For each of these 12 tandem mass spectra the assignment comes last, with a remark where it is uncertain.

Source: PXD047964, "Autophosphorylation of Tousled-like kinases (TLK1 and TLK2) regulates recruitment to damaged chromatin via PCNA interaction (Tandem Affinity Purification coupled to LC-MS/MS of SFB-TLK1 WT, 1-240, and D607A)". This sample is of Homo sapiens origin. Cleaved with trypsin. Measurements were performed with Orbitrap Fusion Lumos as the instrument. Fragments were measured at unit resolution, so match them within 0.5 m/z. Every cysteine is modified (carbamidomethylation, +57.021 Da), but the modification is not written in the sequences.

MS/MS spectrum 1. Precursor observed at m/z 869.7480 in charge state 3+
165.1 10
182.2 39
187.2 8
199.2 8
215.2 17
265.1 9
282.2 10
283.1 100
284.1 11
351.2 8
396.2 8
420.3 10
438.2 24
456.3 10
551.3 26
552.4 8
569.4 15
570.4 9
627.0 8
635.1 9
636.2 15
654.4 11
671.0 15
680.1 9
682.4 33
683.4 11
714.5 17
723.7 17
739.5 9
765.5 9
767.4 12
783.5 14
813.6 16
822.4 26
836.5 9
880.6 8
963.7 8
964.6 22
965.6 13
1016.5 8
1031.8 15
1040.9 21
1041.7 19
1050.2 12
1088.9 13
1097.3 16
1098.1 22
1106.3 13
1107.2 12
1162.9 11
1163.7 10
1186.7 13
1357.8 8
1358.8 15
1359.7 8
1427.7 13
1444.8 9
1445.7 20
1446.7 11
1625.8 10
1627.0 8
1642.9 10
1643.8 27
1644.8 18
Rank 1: SN[Deamidated]SSGNLHM[Oxidation]AGLTASPTPPSSSIITY (confidence 55%); SNSSGN[Deamidated]LHM[Oxidation]AGLTASPTPPSSSIITY (confidence 30%)
The peaks do not settle the modification site.
Marked peaks (top candidate):
182.2	y1
283.1	y2
396.2	y3
683.4	y6
964.6	y9
1016.5	b10
1186.7	b12
1358.8	b14
680.1	b14^2
1445.7	b15
723.7	b15^2
1643.8	b17
822.4	b17^2
1050.2	b22^2
265.1	y2-H2O
671.0	b14-H2O^2
1427.7	b15-H2O
714.5	b15-H2O^2
1625.8	b17-H2O
813.6	b17-H2O^2
965.6	y9 iso1
1359.7	b14 iso1
1446.7	b15 iso1
1627.0	b17-H2O iso1
1644.8	b17 iso1

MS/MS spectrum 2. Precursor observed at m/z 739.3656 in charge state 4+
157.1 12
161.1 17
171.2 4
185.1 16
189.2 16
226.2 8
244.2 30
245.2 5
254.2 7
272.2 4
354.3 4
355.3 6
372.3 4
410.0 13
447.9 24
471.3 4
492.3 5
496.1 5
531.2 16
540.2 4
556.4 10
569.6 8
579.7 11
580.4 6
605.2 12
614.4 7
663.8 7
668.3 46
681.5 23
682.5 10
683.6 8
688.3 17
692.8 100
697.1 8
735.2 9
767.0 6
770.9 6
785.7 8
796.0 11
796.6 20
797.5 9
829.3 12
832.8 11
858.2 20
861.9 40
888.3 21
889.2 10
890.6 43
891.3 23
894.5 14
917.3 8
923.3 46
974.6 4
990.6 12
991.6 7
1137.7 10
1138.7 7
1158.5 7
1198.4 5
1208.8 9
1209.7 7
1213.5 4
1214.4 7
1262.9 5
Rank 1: STPSSSVRPNS[Phospho]PSPTALAFGDHPIVQPK (confidence 50%); STPS[Phospho]SSVRPNSPSPTALAFGDHPIVQPK (confidence 15%); STPSS[Phospho]SVRPNSPSPTALAFGDHPIVQPK (confidence 10%); STPSSSVRPNSPS[Phospho]PTALAFGDHPIVQPK (confidence 10%)
The peaks do not settle the modification site.
Marked peaks (top candidate):
244.2	y2
372.3	y3
471.3	y4
681.5	y6
410.0	y7^2
990.6	y9
496.1	y9^2
569.6	y10^2
1208.8	y11
605.2	y11^2
697.1	y13^2
796.0	y15^2
531.2	y15^3
888.3	y17^2
832.8	y23^3
890.6	y25^3
189.2	b2
226.2	y2-H2O
354.3	y3-H2O
171.2	b2-H2O
161.1	a2
861.9	b25^3 or y24^3
1137.7	y10 or b22^2
735.2	parent-H2O^4
991.6	y9 iso1
1209.7	y11 iso1

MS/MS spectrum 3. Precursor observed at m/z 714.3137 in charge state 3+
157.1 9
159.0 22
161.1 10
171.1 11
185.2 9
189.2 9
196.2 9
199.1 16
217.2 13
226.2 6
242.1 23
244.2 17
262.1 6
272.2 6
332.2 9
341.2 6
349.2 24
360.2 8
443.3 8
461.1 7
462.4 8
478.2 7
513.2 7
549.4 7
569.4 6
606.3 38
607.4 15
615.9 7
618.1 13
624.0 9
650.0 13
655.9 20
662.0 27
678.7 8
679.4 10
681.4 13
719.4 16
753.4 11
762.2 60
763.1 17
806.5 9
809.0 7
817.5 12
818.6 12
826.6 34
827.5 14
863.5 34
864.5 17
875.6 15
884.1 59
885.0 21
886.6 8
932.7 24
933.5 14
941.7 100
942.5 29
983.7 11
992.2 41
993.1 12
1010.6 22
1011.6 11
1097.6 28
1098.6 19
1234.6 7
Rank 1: ASTN[Deamidated]N[Deamidated]ESSNHSFGSLGSLSDK (confidence 35%); ASTN[Deamidated]NESSN[Deamidated]HSFGSLGSLSDK (confidence 35%); ASTNN[Deamidated]ESSN[Deamidated]HSFGSLGSLSDK (confidence 25%)
The peaks do not settle the modification site.
Marked peaks (top candidate):
262.1	y2
349.2	y3
462.4	y4
606.3	y6
719.4	y7
360.2	y7^2
806.5	y8
863.5	y9
1010.6	y10
1097.6	y11
1234.6	y12
618.1	y12^2
762.2	y15^2
826.6	y16^2
884.1	y17^2
941.7	y18^2
992.2	y19^2
662.0	y19^3
159.0	b2
244.2	y2-H2O
332.2	y3-NH3
817.5	y16-H2O^2
242.1	b3-H2O
607.4	y6 iso1
864.5	y9 iso1
1011.6	y10 iso1
1098.6	y11 iso1

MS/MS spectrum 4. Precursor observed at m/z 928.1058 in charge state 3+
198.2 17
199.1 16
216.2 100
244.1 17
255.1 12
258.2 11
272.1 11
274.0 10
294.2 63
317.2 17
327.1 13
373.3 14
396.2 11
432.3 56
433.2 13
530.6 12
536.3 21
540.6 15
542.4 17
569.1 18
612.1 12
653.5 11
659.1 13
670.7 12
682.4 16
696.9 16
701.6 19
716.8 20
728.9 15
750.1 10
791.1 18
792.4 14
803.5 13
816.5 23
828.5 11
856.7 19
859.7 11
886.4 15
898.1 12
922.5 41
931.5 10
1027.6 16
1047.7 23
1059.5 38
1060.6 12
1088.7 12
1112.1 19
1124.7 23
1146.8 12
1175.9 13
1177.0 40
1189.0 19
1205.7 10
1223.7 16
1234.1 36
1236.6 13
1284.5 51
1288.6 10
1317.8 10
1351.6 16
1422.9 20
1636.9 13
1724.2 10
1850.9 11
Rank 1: SKTN[Deamidated]GAENETLTLAEYHEQEEIFK (confidence 95%)
Bonds covered: 13 of 23 | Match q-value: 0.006 | Order not fixed by the main ion series: S1-K2, G5-A6, T10-L11, T12-A14, E15-Y16, E18-E20, E21-I22, F23-K24
Marked peaks:
294.2	y2
536.3	y4
922.5	y7
1059.5	y8
1351.6	y10
1636.9	y13
1850.9	y15
1047.7	y17^2
1112.1	y18^2
1175.9	y20^2
1284.5	y22^2
856.7	y22^3
216.2	b2
317.2	b3
432.3	b4
803.5	b8
716.8	b14^2
198.2	b2-H2O
433.2	b4 iso1
1060.6	y8 iso1

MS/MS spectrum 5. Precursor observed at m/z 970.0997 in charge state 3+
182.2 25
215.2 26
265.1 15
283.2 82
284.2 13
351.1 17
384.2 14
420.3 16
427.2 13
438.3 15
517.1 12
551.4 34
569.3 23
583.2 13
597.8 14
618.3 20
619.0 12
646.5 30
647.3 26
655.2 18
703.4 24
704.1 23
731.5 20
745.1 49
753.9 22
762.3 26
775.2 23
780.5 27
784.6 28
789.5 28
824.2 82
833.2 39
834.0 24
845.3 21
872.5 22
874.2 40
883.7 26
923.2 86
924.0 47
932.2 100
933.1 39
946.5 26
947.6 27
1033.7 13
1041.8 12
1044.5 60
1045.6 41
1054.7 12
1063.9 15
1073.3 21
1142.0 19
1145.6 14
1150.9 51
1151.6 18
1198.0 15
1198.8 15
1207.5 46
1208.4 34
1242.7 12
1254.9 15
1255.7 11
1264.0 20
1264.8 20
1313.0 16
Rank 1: RS[Phospho]NSSGNLHMAGLTASPTPPSSS[Phospho]IITY picked at isotope +2 (confidence 15%); RSNS[Phospho]SGNLHMAGLTASPTPPSSS[Phospho]IITY picked at isotope +2 (confidence 15%); RS[Phospho]NSSGNLHMAGLTASPTPPSS[Phospho]SIITY picked at isotope +2 (confidence 10%); RSNS[Phospho]SGNLHMAGLTASPTPPSS[Phospho]SIITY picked at isotope +2 (confidence 10%)
The peaks do not settle the modification site.
Marked peaks (top candidate):
182.2	y1
283.2	y2
947.6	y8
1044.5	y9
1145.6	y10
1242.7	y11
438.3	b3
1033.7	b9
618.3	b11^2
703.4	b13^2
753.9	b14^2
789.5	b15^2
833.2	b16^2
932.2	b18^2
1313.0	b25^2
265.1	y2-H2O
946.5	y9-H3PO4
420.3	b3-H2O
427.2	b4-H3PO4
569.3	b11-H3PO4^2
597.8	b12-H3PO4^2
780.5	b15-H2O^2
824.2	b16-H2O^2
872.5	b17-H2O^2
923.2	b18-H2O^2
1150.9	b23-H3PO4^2
1207.5	b24-H3PO4^2
1264.0	b25-H3PO4^2
1045.6	y9 iso1

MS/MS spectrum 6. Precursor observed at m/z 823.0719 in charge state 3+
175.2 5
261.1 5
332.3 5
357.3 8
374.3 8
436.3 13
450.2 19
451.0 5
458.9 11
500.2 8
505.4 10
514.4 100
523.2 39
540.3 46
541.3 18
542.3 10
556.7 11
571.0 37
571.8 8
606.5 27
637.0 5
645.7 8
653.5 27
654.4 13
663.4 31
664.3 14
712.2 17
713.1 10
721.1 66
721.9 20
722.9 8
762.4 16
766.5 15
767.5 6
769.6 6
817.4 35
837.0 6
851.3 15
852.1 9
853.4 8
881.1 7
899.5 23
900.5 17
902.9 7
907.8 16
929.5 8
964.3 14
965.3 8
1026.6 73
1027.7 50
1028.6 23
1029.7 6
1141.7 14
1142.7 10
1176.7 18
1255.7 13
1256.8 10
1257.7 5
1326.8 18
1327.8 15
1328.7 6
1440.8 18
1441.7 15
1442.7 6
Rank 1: EDRFDVHQLAN[Deamidated]DPYLLPHMR (confidence 55%); EDRFDVHQLANDPYLLPHMR picked at isotope +1 (confidence 35%)
Deamidation and a 13C precursor both add about 1 Da.
Marked peaks (top candidate):
175.2	y1
540.3	y4
653.5	y5
766.5	y6
929.5	y7
1026.6	y8
1141.7	y9
1440.8	y12
721.1	y12^2
853.4	y14^2
902.9	y15^2
663.4	b5
332.3	b5^2
762.4	b6
899.5	b7
571.0	b9^2
606.5	b10^2
1326.8	b11
817.4	parent-H2O^3
541.3	y4 iso1
654.4	y5 iso1
664.3	b5 iso1
767.5	y6 iso1
1027.7	y8 iso1
1142.7	y9 iso1

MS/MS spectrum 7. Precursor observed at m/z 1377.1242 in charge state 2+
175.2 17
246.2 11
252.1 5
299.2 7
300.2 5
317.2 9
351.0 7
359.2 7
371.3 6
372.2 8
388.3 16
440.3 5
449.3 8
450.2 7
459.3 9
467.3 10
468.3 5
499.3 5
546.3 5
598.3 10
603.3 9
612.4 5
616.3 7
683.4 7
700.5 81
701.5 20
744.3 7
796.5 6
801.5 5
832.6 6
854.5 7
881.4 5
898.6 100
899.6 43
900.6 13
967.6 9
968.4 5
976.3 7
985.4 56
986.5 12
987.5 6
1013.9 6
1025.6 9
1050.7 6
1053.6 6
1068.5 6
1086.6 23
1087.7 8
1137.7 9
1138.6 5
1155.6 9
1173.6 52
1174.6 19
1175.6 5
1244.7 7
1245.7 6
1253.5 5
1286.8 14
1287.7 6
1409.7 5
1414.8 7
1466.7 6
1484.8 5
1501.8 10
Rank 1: SSSGSLEGPPS[Phospho]WSQLSTSPTPGSAAAAR (confidence 40%); SSSGS[Phospho]LEGPPSWSQLSTSPTPGSAAAAR (confidence 15%); SSS[Phospho]GSLEGPPSWSQLSTSPTPGSAAAAR (confidence 10%); SS[Phospho]SGSLEGPPSWSQLSTSPTPGSAAAAR (confidence 10%)
The peaks do not settle the modification site.
Marked peaks (top candidate):
246.2	y2
317.2	y3
388.3	y4
459.3	y5
546.3	y6
603.3	y7
700.5	y8
801.5	y9
898.6	y10
985.4	y11
1086.6	y12
1173.6	y13
1286.8	y14
1414.8	y15
1501.8	y16
1053.6	y21^2
299.2	y3-H2O
371.3	y4-NH3
683.4	y8-NH3
967.6	y11-H2O
1068.5	y12-H2O
1155.6	y13-H2O
1484.8	y16-NH3
881.4	b10-H2O
175.2	y1 or b2
701.5	y8 iso1
899.6	y10 iso1
986.5	y11 iso1
1087.7	y12 iso1
1174.6	y13 iso1
1287.7	y14 iso1

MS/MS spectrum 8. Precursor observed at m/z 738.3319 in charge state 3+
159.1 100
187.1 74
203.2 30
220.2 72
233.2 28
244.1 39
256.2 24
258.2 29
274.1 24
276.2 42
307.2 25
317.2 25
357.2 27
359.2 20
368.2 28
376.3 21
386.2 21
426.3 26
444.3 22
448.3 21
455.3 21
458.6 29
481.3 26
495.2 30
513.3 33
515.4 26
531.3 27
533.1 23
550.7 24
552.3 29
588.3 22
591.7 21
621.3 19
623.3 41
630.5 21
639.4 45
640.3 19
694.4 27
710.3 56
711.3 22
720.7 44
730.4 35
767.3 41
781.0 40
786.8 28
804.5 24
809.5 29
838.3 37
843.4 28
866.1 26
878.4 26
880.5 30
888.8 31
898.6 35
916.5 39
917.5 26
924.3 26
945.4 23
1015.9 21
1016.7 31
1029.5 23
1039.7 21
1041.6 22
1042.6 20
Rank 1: SVSTSSPAGAAIASTSGASNN[Deamidated]SSSN (confidence 55%); SVSTSSPAGAAIASTSGASN[Deamidated]NSSSN (confidence 35%)
The peaks do not settle the modification site.
Marked peaks (top candidate):
220.2	y2
307.2	y3
623.3	y6
710.3	y7
838.3	y9
187.1	b2
274.1	b3
916.5	b11
1029.5	b12
515.4	b12^2
256.2	b3-H2O
357.2	b4-H2O
444.3	b5-H2O
159.1	a2
711.3	y7 iso1
917.5	b11 iso1

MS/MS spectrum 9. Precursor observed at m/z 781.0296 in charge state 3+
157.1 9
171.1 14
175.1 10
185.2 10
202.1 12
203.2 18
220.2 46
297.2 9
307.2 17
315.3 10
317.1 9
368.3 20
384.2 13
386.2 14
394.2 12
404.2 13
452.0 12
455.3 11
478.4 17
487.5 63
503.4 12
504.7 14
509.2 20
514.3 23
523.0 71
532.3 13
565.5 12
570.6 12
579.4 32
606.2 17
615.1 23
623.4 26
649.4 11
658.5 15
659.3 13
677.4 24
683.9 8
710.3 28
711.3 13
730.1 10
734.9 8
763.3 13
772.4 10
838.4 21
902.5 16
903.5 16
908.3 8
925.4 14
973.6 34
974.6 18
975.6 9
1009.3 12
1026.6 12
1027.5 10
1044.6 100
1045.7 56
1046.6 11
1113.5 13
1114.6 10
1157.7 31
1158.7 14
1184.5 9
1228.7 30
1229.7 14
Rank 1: KSVSTSSPAGAAIASTSGASNN[Deamidated]SSSN (confidence 75%); KSVSTSSPAGAAIASTSGASN[Deamidated]NSSSN (confidence 20%)
The peaks do not settle the modification site.
Marked peaks (top candidate):
220.2	y2
307.2	y3
394.2	y4
509.2	y5
623.4	y6
710.3	y7
838.4	y9
925.4	y10
1113.5	y12
1184.5	y13
315.3	b3
503.4	b5
677.4	b7
902.5	b10
452.0	b10^2
973.6	b11
487.5	b11^2
1044.6	b12
523.0	b12^2
1157.7	b13
579.4	b13^2
1228.7	b14
615.1	b14^2
658.5	b15^2
203.2	y2-NH3
297.2	b3-H2O
570.6	b13-H2O^2
1026.6	y11 or b12-H2O
711.3	y7 iso1
1045.7	b12 iso1
1114.6	y12 iso1
1158.7	b13 iso1
1229.7	b14 iso1

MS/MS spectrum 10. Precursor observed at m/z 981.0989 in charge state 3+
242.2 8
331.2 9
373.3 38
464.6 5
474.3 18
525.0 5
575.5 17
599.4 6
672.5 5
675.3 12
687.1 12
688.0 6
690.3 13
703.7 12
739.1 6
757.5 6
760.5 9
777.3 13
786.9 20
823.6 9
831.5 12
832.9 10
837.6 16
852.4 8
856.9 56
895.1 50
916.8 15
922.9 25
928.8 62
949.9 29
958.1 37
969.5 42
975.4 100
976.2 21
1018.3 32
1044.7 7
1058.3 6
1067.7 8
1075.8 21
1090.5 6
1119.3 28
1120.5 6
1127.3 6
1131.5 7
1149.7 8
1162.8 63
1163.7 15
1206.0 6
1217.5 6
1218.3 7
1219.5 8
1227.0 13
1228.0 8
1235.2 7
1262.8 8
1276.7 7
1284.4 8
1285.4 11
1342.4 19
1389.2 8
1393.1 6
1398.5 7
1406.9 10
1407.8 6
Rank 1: ASTNN[Deamidated]ESSN[Deamidated]HSFGSLGSLSDKESETPEK (confidence 30%); ASTN[Deamidated]NESSN[Deamidated]HSFGSLGSLSDKESETPEK (confidence 30%)
The peaks do not settle the modification site.
Marked peaks (top candidate):
373.3	y3
474.3	y4
690.3	y6
1149.7	y10
575.5	y10^2
1262.8	y11
675.3	y12^2
1406.9	y13
760.5	y14^2
949.9	y18^2
1018.3	y19^2
1075.8	y20^2
1119.3	y21^2
1162.8	y22^2
1227.0	y23^2
856.9	y24^3
895.1	y25^3
928.8	y26^3
1285.4	b25^2
242.2	b3-H2O
831.5	b17-H2O^2
1389.2	b27-H2O^2
823.6	b24^3 or y16-H2O^2
975.4	parent-H2O^3
1407.8	y13 iso1

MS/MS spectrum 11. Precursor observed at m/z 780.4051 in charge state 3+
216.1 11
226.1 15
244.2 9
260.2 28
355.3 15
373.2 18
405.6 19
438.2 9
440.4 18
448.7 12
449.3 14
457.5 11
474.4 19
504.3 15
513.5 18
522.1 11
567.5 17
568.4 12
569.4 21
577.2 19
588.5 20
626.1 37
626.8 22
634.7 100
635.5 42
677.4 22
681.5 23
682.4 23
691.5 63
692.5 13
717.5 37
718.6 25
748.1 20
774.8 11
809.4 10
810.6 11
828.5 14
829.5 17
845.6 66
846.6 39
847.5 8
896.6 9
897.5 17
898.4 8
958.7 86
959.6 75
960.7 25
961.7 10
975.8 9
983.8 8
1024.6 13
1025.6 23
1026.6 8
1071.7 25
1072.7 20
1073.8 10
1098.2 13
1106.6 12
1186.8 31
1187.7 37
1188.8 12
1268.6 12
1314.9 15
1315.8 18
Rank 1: KPFGHN[Deamidated]QSQQDILQENTILK (confidence 70%); KPFGHNQ[Deamidated]SQQDILQENTILK (confidence 10%); KPFGHNQSQ[Deamidated]QDILQENTILK (confidence 5%)
The peaks do not settle the modification site.
Marked peaks (top candidate):
260.2	y2
474.4	y4
588.5	y5
717.5	y6
845.6	y7
958.7	y8
1071.7	y9
1186.8	y10
1314.9	y11
829.5	y14^2
226.1	b2
567.5	b5
810.6	b7
897.5	b8
449.3	b8^2
1025.6	b9
513.5	b9^2
577.2	b10^2
1268.6	b11
634.7	b11^2
691.5	b12^2
748.1	b13^2
828.5	y7-NH3
626.1	b11-H2O^2
355.3	b3-H2O or y3-H2O
373.2	b3 or y3
774.8	parent-H2O^3
846.6	y7 iso1
898.4	b8 iso1
1026.6	b9 iso1
1072.7	y9 iso1

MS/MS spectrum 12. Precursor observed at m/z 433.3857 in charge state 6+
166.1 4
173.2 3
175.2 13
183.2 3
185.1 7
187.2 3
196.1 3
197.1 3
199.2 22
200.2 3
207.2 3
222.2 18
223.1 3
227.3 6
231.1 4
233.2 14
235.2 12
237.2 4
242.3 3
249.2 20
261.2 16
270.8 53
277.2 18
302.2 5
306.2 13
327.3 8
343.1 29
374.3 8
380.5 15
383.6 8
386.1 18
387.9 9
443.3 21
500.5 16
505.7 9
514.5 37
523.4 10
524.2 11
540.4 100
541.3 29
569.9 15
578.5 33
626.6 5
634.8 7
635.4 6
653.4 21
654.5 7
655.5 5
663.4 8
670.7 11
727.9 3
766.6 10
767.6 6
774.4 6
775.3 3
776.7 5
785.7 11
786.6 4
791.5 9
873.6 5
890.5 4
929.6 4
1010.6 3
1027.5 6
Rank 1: KEDRFDVHQ[Deamidated]LANDPYLLPHMR (confidence 45%); KEDRFDVHQLAN[Deamidated]DPYLLPHMR (confidence 45%)
The peaks do not settle the modification site.
Marked peaks (top candidate):
175.2	y1
306.2	y2
443.3	y3
222.2	y3^2
540.4	y4
270.8	y4^2
653.4	y5
327.3	y5^2
766.6	y6
929.6	y7
187.2	b3^2
791.5	b6
890.5	b7
1027.5	b8
514.5	b8^2
670.7	b11^2
727.9	b12^2
785.7	b13^2
774.4	b6-NH3
1010.6	b8-NH3
541.3	y4 iso1
654.5	y5 iso1
767.6	y6 iso1
775.3	b6-NH3 iso1